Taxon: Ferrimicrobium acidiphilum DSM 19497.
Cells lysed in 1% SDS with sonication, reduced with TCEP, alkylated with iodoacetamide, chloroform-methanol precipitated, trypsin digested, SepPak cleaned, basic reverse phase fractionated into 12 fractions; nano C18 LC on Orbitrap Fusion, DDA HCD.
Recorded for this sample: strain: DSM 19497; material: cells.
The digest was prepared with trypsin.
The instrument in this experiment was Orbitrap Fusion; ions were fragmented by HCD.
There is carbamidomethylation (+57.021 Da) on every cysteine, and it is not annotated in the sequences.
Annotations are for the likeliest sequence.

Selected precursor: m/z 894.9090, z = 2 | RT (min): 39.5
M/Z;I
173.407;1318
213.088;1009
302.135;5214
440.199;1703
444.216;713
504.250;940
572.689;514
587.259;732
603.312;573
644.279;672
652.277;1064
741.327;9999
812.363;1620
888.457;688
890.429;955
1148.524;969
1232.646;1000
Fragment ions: 302.14 is y3 +PDA, 587.26 is y6 +GPM, 644.28 is y7 +G, 741.33 is y8 +P, 812.36 is y9 +A, 504.25 is b5, 603.31 is b6 +V, 890.43 is b9 +SEA, 213.09 is int(PD), 440.20 is int(PGGPM)
Best hit: GFIDAVSEASAPGGPMPDA
Certainty: highly likely
Elemental formula: C77H117N19O28S | Calculated monoisotopic mass: 1787.8036 Da | Intensity explained: 79% | Backbone bonds with an ion: 8 of 18 | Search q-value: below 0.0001 | Source protein: Pseudomonalisin (pcp4, A0A0D8FTV2) | Species: Ferrimicrobium acidiphilum | Observed mass: 1787.803 Da